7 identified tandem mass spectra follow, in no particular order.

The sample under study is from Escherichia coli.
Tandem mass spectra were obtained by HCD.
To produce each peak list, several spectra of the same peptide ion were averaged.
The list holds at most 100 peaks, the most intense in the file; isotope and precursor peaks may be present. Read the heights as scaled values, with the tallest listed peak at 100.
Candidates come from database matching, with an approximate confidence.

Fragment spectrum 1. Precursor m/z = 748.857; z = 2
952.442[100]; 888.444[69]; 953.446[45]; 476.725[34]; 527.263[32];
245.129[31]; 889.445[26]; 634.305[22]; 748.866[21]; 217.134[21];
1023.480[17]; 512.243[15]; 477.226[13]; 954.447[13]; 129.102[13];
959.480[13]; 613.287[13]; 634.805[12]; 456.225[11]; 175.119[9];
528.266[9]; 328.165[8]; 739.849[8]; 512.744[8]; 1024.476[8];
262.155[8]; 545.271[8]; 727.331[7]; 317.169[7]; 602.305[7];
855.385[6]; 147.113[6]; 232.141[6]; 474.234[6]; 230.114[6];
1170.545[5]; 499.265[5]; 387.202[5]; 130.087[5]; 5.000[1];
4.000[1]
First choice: AGTPFAPGANPM(+15.99)HGR, probability 99%
Molecular formula: C64H97N21O19S; Protein match: PFL-like enzyme TdcE (tdcE, P42632); Order taken from the database: A1-T3, G8-A9, P11-H13
Ion assignments: [(952.442, "y9"), (888.444, "y9-CH4SO"), (953.446, "y9 13C"), (476.725, "y9²⁺"), (527.263, "b6-H2O"), (245.129, "int(PF)"), (889.445, "y9-CH4SO 13C"), (634.305, "y12²⁺"), (748.866, "precursor²⁺"), (217.134, "int(PF-CO)"), (1023.480, "y10"), (512.243, "y10²⁺"), (477.226, "y9²⁺ 13C"), (954.447, "y9 13C2"), (959.480, "y10-CH4SO"), (613.287, "y5"), (634.805, "y12²⁺ 13C"), (456.225, "b5-H2O"), (175.119, "y1"), (528.266, "b6-H2O 13C"), (739.849, "precursor-H2O²⁺"), (512.744, "y10²⁺ 13C"), (1024.476, "y10 13C"), (545.271, "b6"), (727.331, "y6"), (602.305, "y12-CH4SO²⁺"), (855.385, "y8"), (232.141, "y2"), (474.234, "b5"), (230.114, "b3"), (1170.545, "y11")]

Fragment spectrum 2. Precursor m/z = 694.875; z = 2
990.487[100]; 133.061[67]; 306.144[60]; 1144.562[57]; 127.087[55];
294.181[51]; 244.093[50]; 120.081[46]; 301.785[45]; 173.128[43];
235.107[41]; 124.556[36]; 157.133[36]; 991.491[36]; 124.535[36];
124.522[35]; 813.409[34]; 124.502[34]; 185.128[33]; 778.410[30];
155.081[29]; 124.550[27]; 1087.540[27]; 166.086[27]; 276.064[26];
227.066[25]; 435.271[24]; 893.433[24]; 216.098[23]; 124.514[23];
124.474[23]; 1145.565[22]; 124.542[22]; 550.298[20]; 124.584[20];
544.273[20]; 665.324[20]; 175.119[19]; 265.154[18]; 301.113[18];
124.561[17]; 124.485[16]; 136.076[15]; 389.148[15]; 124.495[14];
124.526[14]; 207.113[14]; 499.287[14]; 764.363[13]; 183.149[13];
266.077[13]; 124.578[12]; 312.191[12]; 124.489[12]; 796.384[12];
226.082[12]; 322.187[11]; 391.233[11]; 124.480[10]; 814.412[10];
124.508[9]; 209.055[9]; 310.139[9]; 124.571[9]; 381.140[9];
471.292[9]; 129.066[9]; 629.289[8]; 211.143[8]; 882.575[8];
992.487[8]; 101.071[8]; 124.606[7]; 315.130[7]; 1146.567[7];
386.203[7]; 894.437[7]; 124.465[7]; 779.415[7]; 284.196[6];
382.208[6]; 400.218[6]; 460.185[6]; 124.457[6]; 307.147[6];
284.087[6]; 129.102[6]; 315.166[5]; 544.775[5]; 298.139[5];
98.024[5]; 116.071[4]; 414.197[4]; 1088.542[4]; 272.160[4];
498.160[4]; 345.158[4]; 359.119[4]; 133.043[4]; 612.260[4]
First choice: ALSQVANEPITVF, probability 90%
Molecular formula: C63H101N15O20; Protein match: tRNA pseudouridine synthase A (truA, P07649); Order taken from the database: A1-L2, A6-E8, P9-T11
Ion assignments: [(120.081, "immonium F"), (157.133, "a2"), (813.409, "b8"), (185.128, "b2"), (166.086, "y1"), (893.433, "b9-NH3"), (265.154, "y2"), (499.287, "b5"), (796.384, "b8-NH3"), (814.412, "b8 13C"), (471.292, "a5"), (101.071, "immonium Q"), (894.437, "b9-NH3 13C"), (382.208, "b4-H2O"), (400.218, "b4"), (272.160, "b3")]

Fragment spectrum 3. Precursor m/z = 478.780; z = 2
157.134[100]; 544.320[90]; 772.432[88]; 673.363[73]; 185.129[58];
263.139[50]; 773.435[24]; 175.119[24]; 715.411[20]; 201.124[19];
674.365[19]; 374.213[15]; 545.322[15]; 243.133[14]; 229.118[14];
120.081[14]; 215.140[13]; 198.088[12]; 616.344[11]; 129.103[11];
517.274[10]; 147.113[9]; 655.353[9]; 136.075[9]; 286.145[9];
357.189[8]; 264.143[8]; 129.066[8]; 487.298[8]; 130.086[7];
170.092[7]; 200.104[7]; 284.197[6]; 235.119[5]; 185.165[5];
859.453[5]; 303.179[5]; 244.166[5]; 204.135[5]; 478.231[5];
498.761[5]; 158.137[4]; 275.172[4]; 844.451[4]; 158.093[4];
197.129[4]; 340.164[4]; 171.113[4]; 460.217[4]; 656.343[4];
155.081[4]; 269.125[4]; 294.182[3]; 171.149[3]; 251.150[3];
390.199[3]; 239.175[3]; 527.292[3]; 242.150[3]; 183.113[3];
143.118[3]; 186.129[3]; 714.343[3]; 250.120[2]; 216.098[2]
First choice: AIVEGLAQR, probability 99%
Molecular formula: C41H73N13O13; Protein match: Chaperone protein ClpB (clpB, P63284); Order taken from the database: A1-I2
Ion assignments: [(157.134, "a2"), (544.320, "y5"), (772.432, "y7"), (673.363, "y6"), (185.129, "b2"), (773.435, "y7 13C"), (175.119, "y1"), (201.124, "int(VE-CO)"), (674.365, "y6 13C"), (374.213, "y3"), (545.322, "y5 13C"), (229.118, "int(VE)"), (655.353, "y6-H2O"), (357.189, "y3-NH3"), (487.298, "y4"), (200.104, "int(AQ)"), (284.197, "b3"), (303.179, "y2"), (158.137, "a2 13C"), (158.093, "y1-NH3"), (171.113, "int(GL)"), (527.292, "y5-NH3"), (242.150, "int(GLA)"), (143.118, "int(GL-CO)"), (186.129, "b2 13C")]

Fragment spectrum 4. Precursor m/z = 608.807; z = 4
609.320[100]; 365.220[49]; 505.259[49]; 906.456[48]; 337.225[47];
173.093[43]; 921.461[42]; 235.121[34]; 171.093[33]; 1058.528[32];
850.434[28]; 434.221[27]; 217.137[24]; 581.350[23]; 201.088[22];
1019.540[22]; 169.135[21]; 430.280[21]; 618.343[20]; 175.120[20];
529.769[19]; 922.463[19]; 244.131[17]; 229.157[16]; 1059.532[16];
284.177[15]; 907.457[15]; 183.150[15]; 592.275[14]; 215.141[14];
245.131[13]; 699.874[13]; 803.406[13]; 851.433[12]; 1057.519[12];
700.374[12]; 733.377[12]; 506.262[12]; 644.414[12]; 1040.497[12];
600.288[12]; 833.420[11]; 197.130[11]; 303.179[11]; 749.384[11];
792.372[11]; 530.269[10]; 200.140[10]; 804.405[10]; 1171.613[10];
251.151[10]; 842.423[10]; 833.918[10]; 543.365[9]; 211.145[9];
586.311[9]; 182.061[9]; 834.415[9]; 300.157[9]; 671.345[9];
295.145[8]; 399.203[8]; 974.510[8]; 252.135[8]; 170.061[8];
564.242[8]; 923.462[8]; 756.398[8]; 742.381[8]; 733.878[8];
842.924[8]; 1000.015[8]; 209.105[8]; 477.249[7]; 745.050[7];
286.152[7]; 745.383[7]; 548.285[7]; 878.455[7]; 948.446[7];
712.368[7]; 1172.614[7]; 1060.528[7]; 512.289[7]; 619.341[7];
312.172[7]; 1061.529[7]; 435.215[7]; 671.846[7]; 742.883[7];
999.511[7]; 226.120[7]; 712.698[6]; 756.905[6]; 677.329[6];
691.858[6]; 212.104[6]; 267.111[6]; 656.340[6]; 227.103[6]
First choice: AEPHEIDELNILHATMLAMQR, probability 99%
Molecular formula: C104H170N30O33S2; Protein match: Ribonuclease HII (rnhB, P10442); Order taken from the database: A1-E2, D7-L9, N10-I11, H13-A14
Ion assignments: [(505.259, "y4"), (173.093, "a2"), (1058.528, "y9"), (850.434, "y7"), (434.221, "y3"), (201.088, "b2"), (618.343, "y5"), (175.120, "y1"), (529.769, "y9²⁺"), (1059.532, "y9 13C"), (592.275, "int(PHEID)"), (699.874, "y12²⁺"), (851.433, "y7 13C"), (700.374, "y12²⁺ 13C"), (506.262, "y4 13C"), (303.179, "y2"), (749.384, "y6"), (530.269, "y9²⁺ 13C"), (1171.613, "y10"), (842.423, "b15²⁺"), (586.311, "y10²⁺"), (564.242, "b5"), (842.924, "b15²⁺ 13C"), (1000.015, "y17²⁺ 13C"), (477.249, "int(PHEI)"), (286.152, "y2-NH3"), (878.455, "y15²⁺"), (712.368, "y18³⁺"), (1172.614, "y10 13C"), (1060.528, "y9 13C2"), (619.341, "y5 13C"), (1061.529, "y9 13C3"), (999.511, "y17²⁺"), (712.698, "y18³⁺ 13C"), (677.329, "b6")]

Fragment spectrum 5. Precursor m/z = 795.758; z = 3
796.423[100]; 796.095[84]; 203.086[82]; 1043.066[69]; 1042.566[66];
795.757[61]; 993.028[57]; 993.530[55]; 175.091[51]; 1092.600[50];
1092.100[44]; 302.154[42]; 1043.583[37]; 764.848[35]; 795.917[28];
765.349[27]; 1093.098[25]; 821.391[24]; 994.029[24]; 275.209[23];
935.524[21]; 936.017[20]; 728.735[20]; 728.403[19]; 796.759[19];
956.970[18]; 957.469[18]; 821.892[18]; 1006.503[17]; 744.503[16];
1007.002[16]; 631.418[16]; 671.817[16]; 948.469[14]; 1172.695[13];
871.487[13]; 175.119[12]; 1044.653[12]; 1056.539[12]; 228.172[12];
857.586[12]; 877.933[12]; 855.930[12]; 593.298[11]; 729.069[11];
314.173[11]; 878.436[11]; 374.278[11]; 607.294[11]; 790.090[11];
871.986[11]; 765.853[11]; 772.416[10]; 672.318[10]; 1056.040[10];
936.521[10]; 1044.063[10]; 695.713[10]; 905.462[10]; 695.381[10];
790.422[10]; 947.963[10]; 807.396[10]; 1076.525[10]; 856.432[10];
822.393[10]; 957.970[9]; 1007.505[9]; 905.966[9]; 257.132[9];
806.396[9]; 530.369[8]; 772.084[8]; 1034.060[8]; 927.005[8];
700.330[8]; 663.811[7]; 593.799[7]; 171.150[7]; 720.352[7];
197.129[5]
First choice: AMVVDQFREHEGEIITGVVKK, probability 99%
Molecular formula: C105H173N29O32S; Protein match: Transcription termination/antitermination protein NusA (nusA, P0AFF6); Order taken from the database: F7-E9
Ion assignments: [(796.423, "precursor³⁺ 13C2"), (796.095, "precursor³⁺ 13C"), (203.086, "b2"), (1043.066, "y18²⁺ 13C"), (1042.566, "y18²⁺"), (795.757, "precursor³⁺"), (993.028, "y17²⁺"), (993.530, "y17²⁺ 13C"), (175.091, "a2"), (1092.600, "y19²⁺ 13C"), (1092.100, "y19²⁺"), (302.154, "b3"), (1043.583, "y18²⁺ 13C2"), (764.848, "b13²⁺"), (765.349, "b13²⁺ 13C"), (1093.098, "y19²⁺ 13C2"), (821.391, "b14²⁺"), (994.029, "y17²⁺ 13C2"), (275.209, "y2"), (935.524, "y16²⁺"), (936.017, "y16²⁺ 13C"), (728.735, "y19³⁺ 13C"), (728.403, "y19³⁺"), (796.759, "precursor³⁺ 13C3"), (956.970, "b17²⁺"), (957.469, "b17²⁺ 13C"), (821.892, "b14²⁺ 13C"), (1006.503, "b18²⁺"), (744.503, "y7"), (1007.002, "b18²⁺ 13C"), (631.418, "y6"), (671.817, "b11²⁺"), (948.469, "b17-H2O²⁺ 13C"), (1172.695, "y11"), (871.487, "y15²⁺"), (1056.539, "b19²⁺ 13C"), (228.172, "int(VK)"), (857.586, "y8"), (877.933, "b15²⁺"), (729.069, "y19³⁺ 13C2"), (314.173, "int(VVD)"), (878.436, "b15²⁺ 13C"), (374.278, "y3"), (607.294, "b10²⁺"), (790.090, "precursor-NH3³⁺"), (871.986, "y15²⁺ 13C"), (765.853, "b13²⁺ 13C2"), (772.416, "y20³⁺ 13C"), (672.318, "b11²⁺ 13C"), (1056.040, "b19²⁺"), (936.521, "y16²⁺ 13C2"), (695.713, "y18³⁺ 13C"), (695.381, "y18³⁺"), (790.422, "precursor-NH3³⁺ 13C"), (947.963, "b17-H2O²⁺"), (1076.525, "b9"), (822.393, "b14²⁺ 13C2"), (957.970, "b17²⁺ 13C2"), (1007.505, "b18²⁺ 13C2"), (530.369, "y5"), (772.084, "y20³⁺"), (1034.060, "y18-NH3²⁺"), (927.005, "y16-NH3²⁺"), (700.330, "b12²⁺")]

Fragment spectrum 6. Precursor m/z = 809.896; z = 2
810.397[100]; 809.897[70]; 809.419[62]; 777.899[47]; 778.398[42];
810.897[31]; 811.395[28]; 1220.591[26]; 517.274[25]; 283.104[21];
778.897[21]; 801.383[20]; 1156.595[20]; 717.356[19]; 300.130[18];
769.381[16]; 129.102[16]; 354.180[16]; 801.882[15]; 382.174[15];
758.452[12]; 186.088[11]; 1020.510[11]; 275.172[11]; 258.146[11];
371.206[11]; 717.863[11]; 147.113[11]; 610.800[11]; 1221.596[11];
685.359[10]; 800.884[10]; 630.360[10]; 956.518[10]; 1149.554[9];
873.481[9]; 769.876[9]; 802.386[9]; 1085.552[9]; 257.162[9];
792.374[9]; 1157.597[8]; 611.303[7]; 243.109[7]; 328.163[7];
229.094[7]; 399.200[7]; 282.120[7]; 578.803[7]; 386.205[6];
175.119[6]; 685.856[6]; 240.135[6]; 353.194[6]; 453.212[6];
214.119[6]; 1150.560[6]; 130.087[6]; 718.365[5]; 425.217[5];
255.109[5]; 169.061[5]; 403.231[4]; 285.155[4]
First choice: ANGGVAEM(+15.99)DKINQQK, probability 99%
Molecular formula: C65H111N21O25S; Protein match: Phosphoserine aminotransferase (serC, P23721); Order taken from the database: A1-N2
Ion assignments: [(810.397, "precursor²⁺ 13C"), (809.897, "precursor²⁺"), (777.899, "precursor-CH4SO²⁺"), (778.398, "precursor-CH4SO²⁺ 13C"), (810.897, "precursor²⁺ 13C2"), (811.395, "precursor²⁺ 13C3"), (1220.591, "y10"), (517.274, "y4"), (283.104, "b4-NH3"), (778.897, "precursor-CH4SO²⁺ 13C2"), (801.383, "precursor-NH3²⁺"), (1156.595, "y10-CH4SO"), (717.356, "y13²⁺"), (300.130, "b4"), (129.102, "y1-H2O"), (801.882, "precursor-NH3²⁺ 13C"), (382.174, "b5-NH3"), (758.452, "y6"), (186.088, "b2"), (1020.510, "y8"), (275.172, "y2"), (258.146, "y2-NH3"), (371.206, "a5"), (717.863, "y13²⁺ 13C"), (147.113, "y1"), (610.800, "y10²⁺"), (1221.596, "y10 13C"), (685.359, "y13-CH4SO²⁺"), (800.884, "precursor-H2O²⁺"), (630.360, "y5"), (956.518, "y8-CH4SO"), (1149.554, "y9"), (873.481, "y7"), (802.386, "precursor-NH3²⁺ 13C2"), (1085.552, "y9-CH4SO"), (257.162, "y2-H2O"), (1157.597, "y10-CH4SO 13C"), (611.303, "y10²⁺ 13C"), (243.109, "b3"), (328.163, "int(NGGV)"), (229.094, "int(NGG)"), (399.200, "b5"), (282.120, "b4-H2O"), (578.803, "y10-CH4SO²⁺"), (386.205, "y3-NH3"), (685.856, "y13-CH4SO²⁺ 13C"), (453.212, "b6-NH3"), (214.119, "int(GGV)"), (1150.560, "y9 13C"), (130.087, "y1-NH3"), (718.365, "y13²⁺ 13C2"), (169.061, "b2-NH3"), (403.231, "y3"), (285.155, "int(GGVA)")]

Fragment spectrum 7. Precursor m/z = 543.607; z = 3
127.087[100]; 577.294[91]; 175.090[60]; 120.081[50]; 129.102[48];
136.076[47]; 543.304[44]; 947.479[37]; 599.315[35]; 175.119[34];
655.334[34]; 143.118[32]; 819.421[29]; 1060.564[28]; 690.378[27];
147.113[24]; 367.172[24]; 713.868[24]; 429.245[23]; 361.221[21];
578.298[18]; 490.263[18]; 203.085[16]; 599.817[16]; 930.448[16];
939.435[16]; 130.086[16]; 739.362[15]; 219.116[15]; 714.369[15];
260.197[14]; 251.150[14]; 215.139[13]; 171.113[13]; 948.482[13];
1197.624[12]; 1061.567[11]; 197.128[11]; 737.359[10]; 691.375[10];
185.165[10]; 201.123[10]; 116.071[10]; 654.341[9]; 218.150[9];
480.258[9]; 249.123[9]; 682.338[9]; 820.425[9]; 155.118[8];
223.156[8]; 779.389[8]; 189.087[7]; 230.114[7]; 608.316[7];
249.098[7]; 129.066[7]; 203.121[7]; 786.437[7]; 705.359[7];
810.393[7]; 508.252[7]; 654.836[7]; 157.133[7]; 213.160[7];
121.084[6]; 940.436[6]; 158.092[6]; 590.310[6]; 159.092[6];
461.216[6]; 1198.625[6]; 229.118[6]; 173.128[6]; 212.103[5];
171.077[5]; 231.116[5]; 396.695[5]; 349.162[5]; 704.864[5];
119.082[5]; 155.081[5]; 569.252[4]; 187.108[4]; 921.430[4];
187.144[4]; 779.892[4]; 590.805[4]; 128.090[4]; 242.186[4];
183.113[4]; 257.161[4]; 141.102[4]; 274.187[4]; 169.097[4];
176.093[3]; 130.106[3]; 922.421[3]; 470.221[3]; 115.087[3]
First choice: AMTQHLQEISESVR, probability 99%
Molecular formula: C67H113N21O24S; Protein match: HTH-type transcriptional repressor RspR (rspR, P0ACM2); Order taken from the database: T3-Q4
Ion assignments: [(577.294, "y5"), (175.090, "a2"), (947.479, "y8"), (599.315, "y10²⁺"), (175.119, "y1"), (819.421, "y7"), (1060.564, "y9"), (690.378, "y6"), (367.172, "int(TQH)"), (713.868, "y12²⁺"), (361.221, "y3"), (578.298, "y5 13C"), (490.263, "y4"), (203.085, "b2"), (599.817, "y10²⁺ 13C"), (930.448, "y8-NH3"), (939.435, "b8"), (714.369, "y12²⁺ 13C"), (251.150, "int(HL)"), (948.482, "y8 13C"), (1197.624, "y10"), (1061.567, "y9 13C"), (691.375, "y6 13C"), (201.123, "int(IS)"), (654.341, "y11-H2O²⁺"), (480.258, "int(TQHL)"), (682.338, "b6"), (820.425, "y7 13C"), (223.156, "int(HL-CO)"), (779.389, "y13²⁺"), (230.114, "int(TQ)"), (705.359, "y12-NH3²⁺"), (810.393, "b7"), (508.252, "int(HLQE)"), (654.836, "y11-H2O²⁺ 13C"), (940.436, "b8 13C"), (158.092, "y1-NH3"), (590.310, "y10-H2O²⁺"), (461.216, "b8-H2O²⁺"), (1198.625, "y10 13C"), (173.128, "int(IS-CO)"), (212.103, "int(TQ-H2O)"), (396.695, "b7-H2O²⁺"), (349.162, "int(TQH-H2O)"), (704.864, "y12-H2O²⁺"), (569.252, "b5"), (187.108, "int(SV)"), (921.430, "b8-H2O"), (779.892, "y13²⁺ 13C"), (590.805, "y10-H2O²⁺ 13C"), (183.113, "int(IS-H2O)"), (257.161, "y2-NH3"), (274.187, "y2"), (169.097, "int(SV-H2O)"), (176.093, "a2 13C"), (922.421, "b8-H2O 13C"), (470.221, "b8²⁺")]